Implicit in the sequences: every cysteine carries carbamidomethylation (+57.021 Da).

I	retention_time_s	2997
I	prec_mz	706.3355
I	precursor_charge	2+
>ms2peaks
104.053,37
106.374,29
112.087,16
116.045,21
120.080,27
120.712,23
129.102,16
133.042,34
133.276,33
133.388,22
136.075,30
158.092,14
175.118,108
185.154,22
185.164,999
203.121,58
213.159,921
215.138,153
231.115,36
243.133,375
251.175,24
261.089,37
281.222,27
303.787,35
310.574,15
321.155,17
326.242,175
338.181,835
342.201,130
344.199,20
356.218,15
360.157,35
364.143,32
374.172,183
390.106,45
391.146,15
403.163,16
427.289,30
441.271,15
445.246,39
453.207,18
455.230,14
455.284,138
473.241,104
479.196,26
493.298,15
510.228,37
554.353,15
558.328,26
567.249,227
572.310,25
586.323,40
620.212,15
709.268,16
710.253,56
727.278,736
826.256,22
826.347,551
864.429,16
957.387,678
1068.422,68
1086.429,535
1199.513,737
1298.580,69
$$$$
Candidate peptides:
1. IVLEMVCGGDYR: 0.99
PTMs: only the fixed ones
Molecular formula: C60H98N16O19S2
Error: -5.0 ppm
Residues whose order the peaks leave open: none
What each peak is:
185.164	a2
213.159	b2
338.181	y2
1199.513	y10
727.278	y6
957.387	y8
826.347	y7
1086.429	y9
243.133	int. LE
567.249	y5
374.172	int. LEM
326.242	b3
215.138	int. LE-CO
455.284	b4
342.201	int. VLE
175.118	y1
473.241	int. VLEM
1298.580	y11
1068.422	y9-H2O
203.121	int. MV-CO
710.253	y6-NH3
390.106	int. CGGD
586.323	b5
104.053	imm(M)
261.089	int. EM
510.228	y4
231.115	int. MV
360.157	int. EMV
133.042	imm(C(cam))
364.143	y6²⁺
427.289	a4
136.075	imm(Y)
479.196	y8²⁺
558.328	a5
453.207	y3
321.155	y2-NH3
112.087	imm(R-NH3)
709.268	y6-H2O
391.146	int. MVC
158.092	y1-NH3

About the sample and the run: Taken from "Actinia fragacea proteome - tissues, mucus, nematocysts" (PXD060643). organism=Actinia fragacea. The digest was prepared with trypsin. The measurements used Q Exactive HF as the mass spectrometer and HCD for fragmentation.